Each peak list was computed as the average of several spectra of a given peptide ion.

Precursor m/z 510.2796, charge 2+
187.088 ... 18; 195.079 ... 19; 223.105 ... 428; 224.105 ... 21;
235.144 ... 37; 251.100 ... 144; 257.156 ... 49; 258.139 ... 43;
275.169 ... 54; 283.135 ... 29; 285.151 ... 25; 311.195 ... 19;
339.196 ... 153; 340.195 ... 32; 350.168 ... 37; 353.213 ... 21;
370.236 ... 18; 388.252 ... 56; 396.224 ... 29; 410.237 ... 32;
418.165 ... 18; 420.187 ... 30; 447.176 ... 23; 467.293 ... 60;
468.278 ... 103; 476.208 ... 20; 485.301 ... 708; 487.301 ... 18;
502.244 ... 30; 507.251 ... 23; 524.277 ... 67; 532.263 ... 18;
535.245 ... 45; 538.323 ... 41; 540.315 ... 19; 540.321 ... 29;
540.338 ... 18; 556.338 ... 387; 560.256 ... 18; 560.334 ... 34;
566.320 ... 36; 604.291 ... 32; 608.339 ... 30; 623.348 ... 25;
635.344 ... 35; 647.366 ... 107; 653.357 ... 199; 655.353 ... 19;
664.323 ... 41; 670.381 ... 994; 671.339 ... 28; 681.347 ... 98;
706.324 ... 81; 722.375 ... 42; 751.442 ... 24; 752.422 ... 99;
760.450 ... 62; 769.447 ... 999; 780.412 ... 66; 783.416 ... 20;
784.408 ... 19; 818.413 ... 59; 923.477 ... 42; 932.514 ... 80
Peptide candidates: {"SYVNAPLQK": "99%"}
Mods: none
Share of listed intensity explained: 78%
Bonds covered: 7 of 8
Peaks accounted for: y(7) 769.447 | y(6) 670.381 | y(4) 485.301 | a(2) 223.105 | y(5) 556.338 | y(6)-NH3 653.357 | int PLQ 339.196 | b(2) 251.100 | y(4)-NH3 468.278 | y(7)-NH3 752.422 | y(8) 932.514 | y(4)-H2O 467.293 | y(3) 388.252 | y(2) 275.169 | y(2)-H2O 257.156 | b(5) 535.245 | y(2)-NH3 258.139 | b(3) 350.168 | int APLQ 410.237 | int PLQ iso1 340.195 | int NAP 283.135 | int NAPL 396.224 | int VNA 285.151 | a(5) 507.251 | a(2) iso1 224.105 | y(3)-H2O 370.236

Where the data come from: Source organism: Zea mays. The fragments were produced by CID.